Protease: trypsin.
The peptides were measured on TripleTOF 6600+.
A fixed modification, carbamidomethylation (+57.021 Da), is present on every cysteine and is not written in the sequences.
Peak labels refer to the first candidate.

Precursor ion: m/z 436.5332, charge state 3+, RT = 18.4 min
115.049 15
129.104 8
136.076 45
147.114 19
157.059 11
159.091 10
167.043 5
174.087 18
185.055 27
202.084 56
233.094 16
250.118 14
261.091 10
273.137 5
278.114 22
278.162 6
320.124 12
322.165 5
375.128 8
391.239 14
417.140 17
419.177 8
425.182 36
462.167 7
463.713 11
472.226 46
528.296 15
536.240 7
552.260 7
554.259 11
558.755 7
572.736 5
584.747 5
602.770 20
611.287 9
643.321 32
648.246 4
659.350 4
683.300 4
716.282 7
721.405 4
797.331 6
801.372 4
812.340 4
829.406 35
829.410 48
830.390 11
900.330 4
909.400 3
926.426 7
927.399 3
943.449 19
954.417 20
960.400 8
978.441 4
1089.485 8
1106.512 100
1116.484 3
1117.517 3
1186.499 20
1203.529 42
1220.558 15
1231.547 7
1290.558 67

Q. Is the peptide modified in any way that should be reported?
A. No modification to report.

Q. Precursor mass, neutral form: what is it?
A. (m/z − 1.00728) × 3 = 1306.578 Da.

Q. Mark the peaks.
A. 147.114 = y1 +K, 391.239 = y3 +LM, 528.296 = y4 +H, 643.321 = y5 +D, 322.165 = y5^2+, 829.406 = y6 +W, 943.449 = y7 +N, 472.226 = y7^2+, 1106.512 = y8 +Y, 1220.558 = y9 +N, 202.084 = b2 +SN, 129.104 = y1-H2O, 926.426 = y7-NH3, 463.713 = y7-NH3^2+, 1089.485 = y8-NH3, 1203.529 = y9-NH3, 185.055 = b2-NH3, 462.167 = b4-NH3, 648.246 = b5-NH3, 900.330 = b7-NH3, 572.736 = b9-NH3^2+, 174.087 = a2, 250.118 = internal-NY-CO, 278.114 = internal-NY, 552.260 = internal-WDHL, 136.076 = immonium Y, 159.091 = immonium W

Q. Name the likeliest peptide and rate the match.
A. SNYNWDHLMK
P(correct): 0.99